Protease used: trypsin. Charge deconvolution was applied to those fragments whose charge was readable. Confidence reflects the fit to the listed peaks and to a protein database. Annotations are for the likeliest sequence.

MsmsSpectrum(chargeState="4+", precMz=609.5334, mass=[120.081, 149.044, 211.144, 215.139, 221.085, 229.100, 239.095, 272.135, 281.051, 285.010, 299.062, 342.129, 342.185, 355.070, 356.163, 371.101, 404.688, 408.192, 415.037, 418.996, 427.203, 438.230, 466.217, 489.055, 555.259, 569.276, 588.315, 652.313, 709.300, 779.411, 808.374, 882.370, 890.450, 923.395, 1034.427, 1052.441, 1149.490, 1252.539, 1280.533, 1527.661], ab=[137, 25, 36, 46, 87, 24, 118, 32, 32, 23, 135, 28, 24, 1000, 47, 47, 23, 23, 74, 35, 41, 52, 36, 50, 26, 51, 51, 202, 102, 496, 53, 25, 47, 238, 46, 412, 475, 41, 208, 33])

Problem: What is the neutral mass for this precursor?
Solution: 2434.104 Da. Working: subtract the proton mass 1.00728 from the m/z, then multiply by 4.

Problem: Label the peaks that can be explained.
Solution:
120.081,Imm-F
211.144,int(PL)
229.100,int(PM)
272.135,b2
342.129,int(DEP)
342.185,int(PLM)
404.688,b7 2+
408.192,int(LMY)
438.230,y3
466.217,b4
569.276,y4
709.300,b6
779.411,y6
808.374,b7
890.450,y7-NH3
923.395,b8
1034.427,b9-H2O
1052.441,b9
1149.490,b10
1252.539,a11
1280.533,b11

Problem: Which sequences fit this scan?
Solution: RN[+0.9840]GHNEVDEPMFTQPLMYQK - 98%

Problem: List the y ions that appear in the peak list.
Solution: y3, y4 and y6.